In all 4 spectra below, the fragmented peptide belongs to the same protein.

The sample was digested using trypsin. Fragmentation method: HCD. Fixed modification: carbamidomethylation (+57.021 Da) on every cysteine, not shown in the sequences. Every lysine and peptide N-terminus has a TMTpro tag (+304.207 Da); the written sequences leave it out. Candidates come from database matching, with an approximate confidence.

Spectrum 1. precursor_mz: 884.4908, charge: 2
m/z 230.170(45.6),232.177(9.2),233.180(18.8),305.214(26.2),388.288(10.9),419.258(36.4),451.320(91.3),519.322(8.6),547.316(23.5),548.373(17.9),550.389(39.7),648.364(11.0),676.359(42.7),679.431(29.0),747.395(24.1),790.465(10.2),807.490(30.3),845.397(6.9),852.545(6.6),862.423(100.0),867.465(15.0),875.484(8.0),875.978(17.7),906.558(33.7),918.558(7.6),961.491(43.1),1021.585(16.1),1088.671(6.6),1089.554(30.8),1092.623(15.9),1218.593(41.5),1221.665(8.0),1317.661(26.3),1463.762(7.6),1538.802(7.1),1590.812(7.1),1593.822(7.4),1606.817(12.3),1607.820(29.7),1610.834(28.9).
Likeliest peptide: NQEADVQEVK
How sure: very strong, 99%
Identified fragments: {"862.423": "b5", "451.320": "y1", "961.491": "b6", "676.359": "b3", "1218.593": "b8", "550.389": "y2", "419.258": "b1", "906.558": "y5", "1089.554": "b7", "807.490": "y4", "679.431": "y3", "1317.661": "b9", "305.214": "cleaved tag", "747.395": "b4", "547.316": "b2", "875.978": "p-NH3++", "1021.585": "y6", "1092.623": "y7", "648.364": "a3", "790.465": "y4-NH3", "519.322": "a2", "1221.665": "y8", "875.484": "p-H2O++", "845.397": "b5-NH3"}

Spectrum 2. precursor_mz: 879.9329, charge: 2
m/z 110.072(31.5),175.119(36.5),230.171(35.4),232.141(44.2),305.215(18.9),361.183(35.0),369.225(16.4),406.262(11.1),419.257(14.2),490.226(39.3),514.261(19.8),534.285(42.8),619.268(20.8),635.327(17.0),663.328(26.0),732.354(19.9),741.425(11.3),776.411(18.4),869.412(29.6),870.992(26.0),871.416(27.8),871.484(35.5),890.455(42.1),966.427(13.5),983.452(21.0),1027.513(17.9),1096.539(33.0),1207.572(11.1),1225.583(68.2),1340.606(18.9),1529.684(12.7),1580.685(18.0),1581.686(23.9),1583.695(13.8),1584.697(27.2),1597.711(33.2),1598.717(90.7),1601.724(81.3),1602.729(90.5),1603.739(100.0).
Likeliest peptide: NDELNHLEEEGR
How sure: very strong, 99%
Identified fragments: {"1225.583": "y10", "232.141": "y2", "534.285": "b2", "890.455": "b5", "490.226": "y4", "175.119": "y1", "361.183": "y3", "1096.539": "y9", "110.072": "imm(H)", "869.412": "y7", "871.416": "p-NH3++", "663.328": "b3", "983.452": "y8", "619.268": "y5", "732.354": "y6", "514.261": "b6++", "305.215": "cleaved tag", "1340.606": "y11", "776.411": "b4", "1027.513": "b6", "635.327": "b8++", "419.257": "b1", "966.427": "y8-NH3", "1207.572": "y10-H2O"}

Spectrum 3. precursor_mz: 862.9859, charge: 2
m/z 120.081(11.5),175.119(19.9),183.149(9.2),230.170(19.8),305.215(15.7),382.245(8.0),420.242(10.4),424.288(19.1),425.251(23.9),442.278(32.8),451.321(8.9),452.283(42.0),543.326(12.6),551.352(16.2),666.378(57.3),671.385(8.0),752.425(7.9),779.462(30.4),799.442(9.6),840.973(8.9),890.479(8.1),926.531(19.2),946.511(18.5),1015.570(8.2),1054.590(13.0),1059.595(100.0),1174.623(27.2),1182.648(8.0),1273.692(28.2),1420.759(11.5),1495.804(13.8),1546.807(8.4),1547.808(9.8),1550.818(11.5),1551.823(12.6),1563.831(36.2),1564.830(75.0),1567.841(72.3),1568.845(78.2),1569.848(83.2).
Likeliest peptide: FVDIFQQTPLGR
How sure: very strong, 99%
Identified fragments: {"1059.595": "y9", "666.378": "b3", "452.283": "b1", "442.278": "y4", "779.462": "b4", "1273.692": "y11", "1174.623": "y10", "425.251": "y4-NH3", "175.119": "y1", "926.531": "b5", "424.288": "a1", "946.511": "y8", "551.352": "b2", "305.215": "cleaved tag", "1054.590": "b6", "543.326": "y5", "120.081": "imm(F)", "799.442": "y7", "671.385": "y6", "1182.648": "b7"}

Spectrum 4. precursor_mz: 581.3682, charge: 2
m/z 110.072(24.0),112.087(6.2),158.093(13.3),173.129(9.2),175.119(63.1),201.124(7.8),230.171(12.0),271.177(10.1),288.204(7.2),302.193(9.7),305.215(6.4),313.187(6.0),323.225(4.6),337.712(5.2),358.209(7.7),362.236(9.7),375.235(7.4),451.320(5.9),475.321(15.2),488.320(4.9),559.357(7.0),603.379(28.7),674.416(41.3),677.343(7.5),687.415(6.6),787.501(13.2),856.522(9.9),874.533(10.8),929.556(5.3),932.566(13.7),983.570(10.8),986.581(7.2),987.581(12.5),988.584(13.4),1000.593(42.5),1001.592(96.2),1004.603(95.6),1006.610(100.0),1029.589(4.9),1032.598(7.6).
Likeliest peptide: GLQALSLR
How sure: very strong, 99%
Identified fragments: {"175.119": "y1", "674.416": "b4", "603.379": "b3", "475.321": "b2", "158.093": "y1-NH3", "787.501": "b5", "874.533": "b6", "271.177": "y2-NH3", "856.522": "b6-H2O", "362.236": "b1", "358.209": "y3-NH3", "375.235": "y3", "288.204": "y2", "559.357": "y5", "687.415": "y6", "305.215": "cleaved tag", "112.087": "imm(R-NH3)", "313.187": "internal LQA", "488.320": "y4"}

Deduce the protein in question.
E3 ubiquitin-protein ligase RNF213 (RNF213, Q63HN8, Homo sapiens).